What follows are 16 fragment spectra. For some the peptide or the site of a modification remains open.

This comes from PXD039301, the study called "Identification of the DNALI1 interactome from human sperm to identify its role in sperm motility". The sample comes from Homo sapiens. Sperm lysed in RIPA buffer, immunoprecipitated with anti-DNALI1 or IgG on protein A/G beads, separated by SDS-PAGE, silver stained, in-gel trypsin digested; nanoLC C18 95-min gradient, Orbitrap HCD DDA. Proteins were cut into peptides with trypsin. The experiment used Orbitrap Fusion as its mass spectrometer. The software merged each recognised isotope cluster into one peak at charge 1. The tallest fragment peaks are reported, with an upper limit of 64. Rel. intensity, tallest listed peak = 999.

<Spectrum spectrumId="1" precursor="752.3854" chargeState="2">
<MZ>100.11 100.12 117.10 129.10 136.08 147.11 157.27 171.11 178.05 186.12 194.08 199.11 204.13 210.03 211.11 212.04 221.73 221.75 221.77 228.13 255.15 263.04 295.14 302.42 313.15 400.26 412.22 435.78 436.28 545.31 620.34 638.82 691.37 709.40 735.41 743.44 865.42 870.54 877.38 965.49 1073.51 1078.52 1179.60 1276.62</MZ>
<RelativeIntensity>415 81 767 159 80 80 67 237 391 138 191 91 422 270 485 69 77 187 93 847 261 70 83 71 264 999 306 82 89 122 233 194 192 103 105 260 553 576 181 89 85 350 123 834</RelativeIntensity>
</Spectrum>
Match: VQPTNVC[Propionamide]AGYPVGK (90%)
Modifications: propionamide on C7
Protein: Acrosin (ACR, P10323)
Location: 219-232
Neutral mass: 1502.756 Da
Residues whose order the peaks leave open: V1-Q2, N5-V6, G9-Y10, P11-V12
Identified fragments: {"y4": 400.26, "b2": 228.13, "y12": 1276.62, "y8": 865.42, "b2-NH3": 211.11, "y2": 204.13, "y10": 1078.52, "int PTNV": 412.22, "int PTN": 313.15, "int PT-CO": 171.11, "y6": 620.34, "y12²⁺": 638.82, "y7": 691.37, "y1-H2O": 129.10, "y2-H2O": 186.12, "y11": 1179.60, "int PT": 199.11, "int PTN-H2O": 295.14, "y1": 147.11, "imm(Y)": 136.08}

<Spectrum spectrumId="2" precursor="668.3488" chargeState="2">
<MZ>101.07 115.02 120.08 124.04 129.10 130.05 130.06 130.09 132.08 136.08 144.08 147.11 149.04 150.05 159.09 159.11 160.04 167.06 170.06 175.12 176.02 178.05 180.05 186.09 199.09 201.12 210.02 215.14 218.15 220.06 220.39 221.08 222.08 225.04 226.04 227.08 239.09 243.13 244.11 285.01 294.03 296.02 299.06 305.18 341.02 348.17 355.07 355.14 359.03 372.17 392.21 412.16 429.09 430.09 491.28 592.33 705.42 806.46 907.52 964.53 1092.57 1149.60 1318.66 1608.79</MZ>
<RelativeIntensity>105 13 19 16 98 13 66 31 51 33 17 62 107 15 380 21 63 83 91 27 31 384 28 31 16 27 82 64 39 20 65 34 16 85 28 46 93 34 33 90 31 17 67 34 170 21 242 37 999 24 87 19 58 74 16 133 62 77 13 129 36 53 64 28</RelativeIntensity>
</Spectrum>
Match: WGQGTTLTVSSAK (99%)
Modifications: none
Neutral mass: 1334.683 Da
Residues whose order the peaks leave open: none
Identified fragments: {"imm(W)": 159.09, "y6": 592.33, "y10": 964.53, "imm(Q)": 101.07, "y1-H2O": 129.10, "y4": 392.21, "y8": 806.46, "y7": 705.42, "y1": 147.11, "y12": 1149.60, "y2": 218.15, "b3-NH3": 355.14, "y11": 1092.57, "y3": 305.18, "b2": 244.11, "y1-NH3": 130.09, "y2-NH3": 201.12, "b3": 372.17, "b4-NH3": 412.16, "y5": 491.28, "y9": 907.52}

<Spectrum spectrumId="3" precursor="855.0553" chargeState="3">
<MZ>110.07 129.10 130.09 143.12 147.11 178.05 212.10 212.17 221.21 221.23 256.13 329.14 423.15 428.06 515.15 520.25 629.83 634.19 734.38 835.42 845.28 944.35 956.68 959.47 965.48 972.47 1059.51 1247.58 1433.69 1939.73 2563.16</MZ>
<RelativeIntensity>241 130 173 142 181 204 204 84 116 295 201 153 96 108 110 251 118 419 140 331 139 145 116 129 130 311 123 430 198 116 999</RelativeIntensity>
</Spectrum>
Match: M[Oxidation]SGE[Dehydrated]C[Carbamidomethyl]APNVSVSVSTSHTTISGGGSR (20%); else M[Oxidation]S[Dehydrated]GEC[Carbamidomethyl]APNVSVSVSTSHTTISGGGSR (20%)
Localization is not certain.
Neutral mass: 2562.144 Da
Identified fragments for the leading candidate: {"y13": 1247.58, "b6": 634.19, "y9": 835.42, "y10": 972.47, "y6": 520.25, "imm(H)": 110.07, "int PN": 212.10, "y15": 1433.69, "b9": 944.35, "y8": 734.38, "b8": 845.28, "y20²⁺": 965.48, "y11": 1059.51}

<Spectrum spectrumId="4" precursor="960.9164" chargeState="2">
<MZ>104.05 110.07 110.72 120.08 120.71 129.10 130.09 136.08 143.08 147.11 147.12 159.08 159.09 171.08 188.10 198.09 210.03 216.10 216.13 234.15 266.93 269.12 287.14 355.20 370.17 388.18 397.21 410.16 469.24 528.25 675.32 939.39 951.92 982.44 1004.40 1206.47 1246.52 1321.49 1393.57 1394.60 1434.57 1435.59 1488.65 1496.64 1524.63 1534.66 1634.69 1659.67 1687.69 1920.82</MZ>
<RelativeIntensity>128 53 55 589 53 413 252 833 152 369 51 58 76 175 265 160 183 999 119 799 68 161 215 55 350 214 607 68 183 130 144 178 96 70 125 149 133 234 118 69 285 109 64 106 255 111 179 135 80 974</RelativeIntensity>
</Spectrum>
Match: NTATVLDSDGSYFMYSK with a sodium ion in place of a proton (+21.982 Da); the site is not settled (90%)
Neutral mass: 1919.818 Da
Identified fragments: {"b2": 216.10, "p": 1920.82, "imm(Y)": 136.08, "y2": 234.15, "y3": 397.21, "imm(F)": 120.08, "y1-H2O": 129.10, "y1": 147.11, "b4-H2O": 370.17, "y12": 1434.57, "a2": 188.10, "b14": 1524.63, "y1-NH3": 130.09, "y11": 1321.49, "b3": 287.14, "b4": 388.18, "b5-H2O": 469.24, "y14": 1634.69, "b9": 939.39, "b3-H2O": 269.12, "b2-H2O": 198.09, "y10": 1206.47, "y5": 675.32, "b12": 1246.52, "y4": 528.25, "imm(M)": 104.05, "y2-H2O": 216.13, "b13": 1393.57, "a14": 1496.64, "p-H2O²⁺": 951.92, "b15": 1687.69, "y8": 982.44}

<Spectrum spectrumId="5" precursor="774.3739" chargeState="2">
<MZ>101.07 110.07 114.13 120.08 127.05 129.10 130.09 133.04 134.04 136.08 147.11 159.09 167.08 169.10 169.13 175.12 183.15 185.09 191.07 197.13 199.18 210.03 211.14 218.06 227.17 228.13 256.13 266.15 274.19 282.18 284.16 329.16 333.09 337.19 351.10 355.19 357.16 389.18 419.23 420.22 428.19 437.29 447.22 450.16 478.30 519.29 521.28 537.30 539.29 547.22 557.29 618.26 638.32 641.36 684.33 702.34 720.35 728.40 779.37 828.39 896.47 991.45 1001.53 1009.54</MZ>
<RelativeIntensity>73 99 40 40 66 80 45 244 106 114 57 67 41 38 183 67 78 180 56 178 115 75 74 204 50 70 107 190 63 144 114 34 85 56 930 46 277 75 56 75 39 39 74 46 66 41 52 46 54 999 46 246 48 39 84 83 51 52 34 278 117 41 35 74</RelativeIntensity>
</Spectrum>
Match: TTAPSVYPLAPVC[Carbamidomethyl]GD (99%)
Modifications: carbamidomethylation on C13
Neutral mass: 1546.733 Da
Residues whose order the peaks leave open: T1-V6, P8-L9
Identified fragments: {"y5": 547.22, "y3": 351.10, "y8": 828.39, "int PVC[Carbamidomethyl]": 357.16, "y6": 618.26, "imm(C(cam))": 133.04, "int C[Carbamidomethyl]G": 218.06, "int PSV-H2O": 266.15, "int PV-CO": 169.13, "b2-H2O": 185.09, "int PV": 197.13, "int PLA": 282.18, "int PSV": 284.16, "imm(Y)": 136.08, "b3-H2O": 256.13, "y1": 134.04, "y3-H2O": 333.09, "b7-H2O": 702.34, "int PL-CO": 183.15, "int PL": 211.14, "int PSVY": 447.22, "int PLAPV": 478.30, "y2": 191.07, "b6-H2O": 539.29, "b7": 720.35, "b6": 557.29, "y4": 450.16, "int APSV": 355.19, "y9": 991.45, "int APVC[Carbamidomethyl]": 428.19, "int AP": 169.10, "b10": 1001.53}

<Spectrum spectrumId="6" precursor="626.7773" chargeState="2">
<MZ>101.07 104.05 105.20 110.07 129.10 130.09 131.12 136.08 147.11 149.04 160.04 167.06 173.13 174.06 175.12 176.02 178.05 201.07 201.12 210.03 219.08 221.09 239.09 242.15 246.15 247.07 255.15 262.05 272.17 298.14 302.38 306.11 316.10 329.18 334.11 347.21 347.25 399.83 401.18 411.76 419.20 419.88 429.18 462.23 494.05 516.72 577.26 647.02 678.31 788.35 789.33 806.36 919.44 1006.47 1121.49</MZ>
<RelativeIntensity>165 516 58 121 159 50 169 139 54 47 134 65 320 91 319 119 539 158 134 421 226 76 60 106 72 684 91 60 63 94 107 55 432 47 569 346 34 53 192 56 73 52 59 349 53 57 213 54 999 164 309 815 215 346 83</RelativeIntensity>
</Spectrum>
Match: MN[Deamidated]SLQTDDTAR (99%)
Modifications: deamidation on N2
Neutral mass: 1251.540 Da
Residues whose order the peaks leave open: none
Identified fragments: {"y6": 678.31, "y7": 806.36, "b2": 247.07, "b3": 334.11, "imm(M)": 104.05, "b3-H2O": 316.10, "y4": 462.23, "y3": 347.21, "y9": 1006.47, "int SL-CO": 173.13, "y1": 175.12, "y7-NH3": 789.33, "a2": 219.08, "y8": 919.44, "y5": 577.26, "imm(Q)": 101.07, "y7-H2O": 788.35, "int SL": 201.12, "int LQ": 242.15, "y10": 1121.49, "y2": 246.15, "b4-H2O": 429.18, "a3": 306.11, "int SLQ": 329.18}

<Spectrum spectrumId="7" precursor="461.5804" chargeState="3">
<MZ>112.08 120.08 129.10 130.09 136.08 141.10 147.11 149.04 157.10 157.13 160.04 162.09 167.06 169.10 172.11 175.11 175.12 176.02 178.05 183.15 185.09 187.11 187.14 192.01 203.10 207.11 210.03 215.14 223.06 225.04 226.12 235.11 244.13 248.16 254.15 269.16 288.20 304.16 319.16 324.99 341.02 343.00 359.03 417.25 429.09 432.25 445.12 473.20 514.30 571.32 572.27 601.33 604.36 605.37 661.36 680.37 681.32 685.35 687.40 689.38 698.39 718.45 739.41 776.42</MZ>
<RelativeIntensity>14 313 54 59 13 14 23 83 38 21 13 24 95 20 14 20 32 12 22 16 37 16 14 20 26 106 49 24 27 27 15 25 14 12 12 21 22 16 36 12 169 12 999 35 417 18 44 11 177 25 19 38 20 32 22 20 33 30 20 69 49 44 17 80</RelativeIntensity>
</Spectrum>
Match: VN[Deamidated]NKDLPSPIER (50%); else VNN[Deamidated]KDLPSPIER (35%)
Localization is not certain.
Neutral mass: 1381.719 Da
Identified fragments for the leading candidate: {"y4": 514.30, "y6": 698.39, "y5": 601.33, "y3": 417.25, "y1": 175.12, "b6": 685.35, "y6-H2O": 680.37, "b5": 572.27, "y2": 304.16, "a2": 187.11}

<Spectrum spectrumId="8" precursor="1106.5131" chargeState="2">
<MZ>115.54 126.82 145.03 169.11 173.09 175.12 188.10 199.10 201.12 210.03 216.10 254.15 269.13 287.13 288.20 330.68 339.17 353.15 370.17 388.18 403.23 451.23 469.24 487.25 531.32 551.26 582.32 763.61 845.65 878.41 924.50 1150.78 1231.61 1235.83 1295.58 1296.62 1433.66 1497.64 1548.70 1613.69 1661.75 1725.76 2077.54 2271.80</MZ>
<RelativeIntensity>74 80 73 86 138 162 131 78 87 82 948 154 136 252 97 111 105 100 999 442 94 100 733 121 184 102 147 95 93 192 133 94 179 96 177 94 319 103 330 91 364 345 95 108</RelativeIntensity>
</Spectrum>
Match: NTATVLDSDGSYFM[Oxidation]YSK[Formyl]LR (35%)
Neutral mass: 2211.012 Da
Identified fragments: {"b4-H2O": 370.17, "b2": 216.10, "b5-H2O": 469.24, "b4": 388.18, "y14": 1725.76, "y13-CH4SO": 1548.70, "b3": 287.13, "y4": 531.32, "y10-CH4SO": 1231.61, "y1": 175.12, "b6-H2O": 582.32, "int TA": 173.09, "b3-H2O": 269.13, "y7-CH4SO": 924.50, "a2": 188.10, "b5": 487.25, "y12": 1497.64, "y2": 288.20, "int TV": 201.12}

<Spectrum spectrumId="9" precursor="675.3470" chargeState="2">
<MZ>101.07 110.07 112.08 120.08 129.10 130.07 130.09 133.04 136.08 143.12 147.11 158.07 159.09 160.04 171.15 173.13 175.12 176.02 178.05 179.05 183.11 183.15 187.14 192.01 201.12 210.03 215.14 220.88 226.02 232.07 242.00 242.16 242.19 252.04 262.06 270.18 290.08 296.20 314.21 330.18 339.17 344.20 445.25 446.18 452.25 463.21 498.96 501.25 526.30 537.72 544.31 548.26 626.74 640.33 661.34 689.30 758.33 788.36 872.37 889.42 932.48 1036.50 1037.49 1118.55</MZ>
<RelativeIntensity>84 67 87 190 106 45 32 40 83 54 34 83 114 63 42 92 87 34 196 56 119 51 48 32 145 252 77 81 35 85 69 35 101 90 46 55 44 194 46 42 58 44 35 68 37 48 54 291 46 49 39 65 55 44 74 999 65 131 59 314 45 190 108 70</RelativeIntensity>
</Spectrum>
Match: VTIFTVPENC[Propionamide]R (75%)
Neutral mass: 1348.679 Da
Identified fragments: {"y5": 689.30, "y7": 889.42, "b3-H2O": 296.20, "imm(F)": 120.08, "y8": 1036.50, "b2": 201.12, "y6": 788.36, "b2-H2O": 183.11, "a2": 173.13, "y1": 175.12, "int TI": 215.14, "y3-NH3": 446.18, "y3": 463.21, "int TI-CO": 187.14, "b3": 314.21, "b5-H2O": 544.31, "int FTVP": 445.25}

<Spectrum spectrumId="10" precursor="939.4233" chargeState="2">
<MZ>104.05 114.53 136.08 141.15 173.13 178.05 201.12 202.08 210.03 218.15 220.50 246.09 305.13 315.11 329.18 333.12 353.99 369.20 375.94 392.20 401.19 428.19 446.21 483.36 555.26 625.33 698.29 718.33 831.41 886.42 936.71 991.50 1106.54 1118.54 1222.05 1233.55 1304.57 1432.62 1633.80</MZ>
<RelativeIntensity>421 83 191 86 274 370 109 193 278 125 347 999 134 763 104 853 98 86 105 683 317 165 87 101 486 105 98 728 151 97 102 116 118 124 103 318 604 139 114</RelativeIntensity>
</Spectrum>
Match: MNSLQADDTAIYYC[Propionamide]AK (75%)
Neutral mass: 1876.832 Da
Identified fragments: {"b2": 246.09, "b3": 333.12, "b3-H2O": 315.11, "y5": 718.33, "y3": 392.20, "y11": 1304.57, "y4": 555.26, "imm(M)": 104.05, "y10": 1233.55, "int NS": 202.08, "imm(Y)": 136.08, "b4-H2O": 428.19, "y6": 831.41, "y12": 1432.62, "a3": 305.13, "y2": 218.15, "y9": 1118.54, "y2-NH3": 201.12, "int SLQ": 329.18, "b4": 446.21}

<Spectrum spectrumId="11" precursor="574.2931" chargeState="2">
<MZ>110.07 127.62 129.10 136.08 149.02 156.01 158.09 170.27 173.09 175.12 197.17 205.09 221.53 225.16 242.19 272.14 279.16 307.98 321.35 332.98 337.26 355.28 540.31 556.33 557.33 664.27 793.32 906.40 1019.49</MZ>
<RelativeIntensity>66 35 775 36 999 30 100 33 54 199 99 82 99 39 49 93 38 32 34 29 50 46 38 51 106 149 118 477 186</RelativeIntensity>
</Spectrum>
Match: KLLEGE[Methyl]EC[Carbamidomethyl]R (45%); else KLLEGEE[Methyl]C[Carbamidomethyl]R (45%)
Localization is not certain.
Neutral mass: 1146.572 Da
Identified fragments for the leading candidate: {"y7": 906.40, "y1": 175.12, "y8": 1019.49, "y5": 664.27, "y6": 793.32, "y1-NH3": 158.09, "b3-H2O": 337.26, "b2": 242.19, "b3": 355.28, "b2-NH3": 225.16}

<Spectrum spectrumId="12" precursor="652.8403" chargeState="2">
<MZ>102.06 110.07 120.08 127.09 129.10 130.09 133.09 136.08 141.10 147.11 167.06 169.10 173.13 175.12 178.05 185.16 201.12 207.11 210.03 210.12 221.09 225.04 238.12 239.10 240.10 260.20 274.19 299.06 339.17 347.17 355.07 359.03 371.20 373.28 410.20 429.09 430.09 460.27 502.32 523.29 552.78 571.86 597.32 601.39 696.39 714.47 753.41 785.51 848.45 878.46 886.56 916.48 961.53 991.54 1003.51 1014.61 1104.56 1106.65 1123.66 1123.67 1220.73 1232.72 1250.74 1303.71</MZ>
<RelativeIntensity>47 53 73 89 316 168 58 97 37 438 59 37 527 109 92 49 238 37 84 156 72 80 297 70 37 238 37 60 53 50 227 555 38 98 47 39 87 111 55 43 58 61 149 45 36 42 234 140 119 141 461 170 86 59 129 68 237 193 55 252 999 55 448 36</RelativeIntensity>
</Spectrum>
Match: SLTSYGVHWVR (99%)
Modifications: none
Neutral mass: 1303.666 Da
Residues whose order the peaks leave open: S1-L2
Identified fragments: {"a2": 173.13, "b2": 201.12, "y9": 1104.56, "y6": 753.41, "y7": 916.48, "y4": 597.32, "y8": 1003.51, "y3": 460.27, "y1": 175.12, "imm(Y)": 136.08, "y9²⁺": 552.78, "imm(H)": 110.07, "b4-H2O": 371.20, "y2": 274.19, "y5": 696.39}

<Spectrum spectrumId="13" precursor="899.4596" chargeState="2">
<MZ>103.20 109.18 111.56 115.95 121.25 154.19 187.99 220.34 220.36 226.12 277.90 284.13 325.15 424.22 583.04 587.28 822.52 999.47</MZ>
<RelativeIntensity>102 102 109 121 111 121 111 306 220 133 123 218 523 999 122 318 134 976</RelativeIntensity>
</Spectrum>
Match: [Formyl]-APQVYVLPPPAEEMTK (40%)
Neutral mass: 1796.905 Da
Identified fragments: {"b4": 424.22, "y9": 999.47, "b3": 325.15, "b5": 587.28, "int PQ": 226.12}

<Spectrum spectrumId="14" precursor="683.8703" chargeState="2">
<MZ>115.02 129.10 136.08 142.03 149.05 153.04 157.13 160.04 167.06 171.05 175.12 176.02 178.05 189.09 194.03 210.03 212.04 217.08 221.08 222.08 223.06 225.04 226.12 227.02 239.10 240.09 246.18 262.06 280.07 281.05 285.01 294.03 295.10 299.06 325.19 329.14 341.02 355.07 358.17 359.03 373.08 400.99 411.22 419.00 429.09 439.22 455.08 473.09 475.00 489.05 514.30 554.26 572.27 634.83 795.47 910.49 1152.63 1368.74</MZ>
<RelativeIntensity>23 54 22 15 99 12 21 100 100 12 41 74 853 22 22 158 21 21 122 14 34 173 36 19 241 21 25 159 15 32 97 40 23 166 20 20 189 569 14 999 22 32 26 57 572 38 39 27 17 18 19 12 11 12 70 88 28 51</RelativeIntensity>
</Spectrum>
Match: VN[Deamidated]NKDLPAPIER (65%)
Neutral mass: 1365.726 Da
Identified fragments: {"y8": 910.49, "y7": 795.47, "y1": 175.12, "y10": 1152.63, "b3": 329.14, "y4": 514.30, "b5-H2O": 554.26, "b5": 572.27}

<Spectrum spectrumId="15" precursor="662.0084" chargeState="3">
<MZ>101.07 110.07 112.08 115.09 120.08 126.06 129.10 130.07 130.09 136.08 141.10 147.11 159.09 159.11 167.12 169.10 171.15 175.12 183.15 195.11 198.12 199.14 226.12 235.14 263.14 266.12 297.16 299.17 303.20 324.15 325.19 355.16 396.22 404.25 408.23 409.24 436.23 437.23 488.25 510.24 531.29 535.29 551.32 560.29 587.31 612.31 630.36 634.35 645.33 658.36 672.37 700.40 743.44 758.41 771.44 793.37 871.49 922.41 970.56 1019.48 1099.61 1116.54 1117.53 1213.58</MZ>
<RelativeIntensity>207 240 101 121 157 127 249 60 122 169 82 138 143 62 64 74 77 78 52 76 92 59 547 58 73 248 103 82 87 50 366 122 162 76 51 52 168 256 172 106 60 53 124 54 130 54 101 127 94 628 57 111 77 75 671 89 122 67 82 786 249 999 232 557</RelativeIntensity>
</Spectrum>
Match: APQVYVLPPPEEEMTK[Formyl]K (90%)
Modifications: formylation on K16
Neutral mass: 1983.003 Da
Residues whose order the peaks leave open: A1-P2, Y5-V6
Identified fragments: {"y9": 1116.54, "y8": 1019.48, "b7": 771.44, "b6": 658.36, "y10": 1213.58, "int PQ": 226.12, "int PQV": 325.19, "y1-H2O": 129.10, "imm(Q)": 101.07, "int PQVY": 488.25, "imm(Y)": 136.08, "b4": 396.22, "y1": 147.11, "int PQVYV": 587.31, "y1-NH3": 130.09, "y8²⁺": 510.24, "b3": 297.16, "a6": 630.36, "int PQ-CO": 198.12, "y6": 793.37, "y2": 303.20, "a2": 141.10, "int PP": 195.11, "y3": 404.25, "b2": 169.10, "int VY": 263.14, "y7": 922.41, "int PP-CO": 167.12, "int VY-CO": 235.14, "y4": 535.29, "y5-NH3²⁺": 324.15}

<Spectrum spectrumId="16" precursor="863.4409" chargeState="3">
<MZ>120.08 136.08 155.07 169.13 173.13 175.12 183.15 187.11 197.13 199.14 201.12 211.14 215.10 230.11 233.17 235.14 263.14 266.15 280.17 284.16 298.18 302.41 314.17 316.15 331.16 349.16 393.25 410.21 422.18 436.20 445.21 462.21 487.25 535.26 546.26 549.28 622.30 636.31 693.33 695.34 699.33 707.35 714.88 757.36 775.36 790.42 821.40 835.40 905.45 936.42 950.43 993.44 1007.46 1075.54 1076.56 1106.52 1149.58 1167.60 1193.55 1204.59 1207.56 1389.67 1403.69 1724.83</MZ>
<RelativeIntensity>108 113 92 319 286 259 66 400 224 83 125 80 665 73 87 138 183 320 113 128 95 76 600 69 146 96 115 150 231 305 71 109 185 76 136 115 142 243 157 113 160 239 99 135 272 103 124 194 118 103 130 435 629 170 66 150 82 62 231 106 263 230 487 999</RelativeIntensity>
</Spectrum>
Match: DVVMTQTPLSLPVSLGDQASISC[Propionamide]R (90%)
Modifications: propionamide on C23
Neutral mass: 2587.301 Da
Residues whose order the peaks leave open: D1-V2, Q6-T7, P8-L11, P12-V13, S14-L15
Identified fragments: {"b2": 215.10, "y9": 1007.46, "b3": 314.17, "y13": 1403.69, "a2": 187.11, "int PVS-H2O": 266.15, "int PV-CO": 169.13, "y3": 436.20, "int LS-CO": 173.13, "b7": 775.36, "y11": 1207.56, "y1": 175.12, "y5": 636.31, "y6": 707.35, "int PV": 197.13, "y7": 835.40, "int TQT": 331.16, "b5": 546.26, "b7-H2O": 757.36, "y8": 950.43, "int PVS": 284.16, "int LS": 201.12, "y4": 549.28, "int PLS-H2O": 280.17, "y2": 349.16, "int PLS": 298.18, "int VV": 199.14, "int PL": 211.14, "int TQ": 230.11, "b4": 445.21, "int PL-CO": 183.15, "b11-H2O": 1167.60}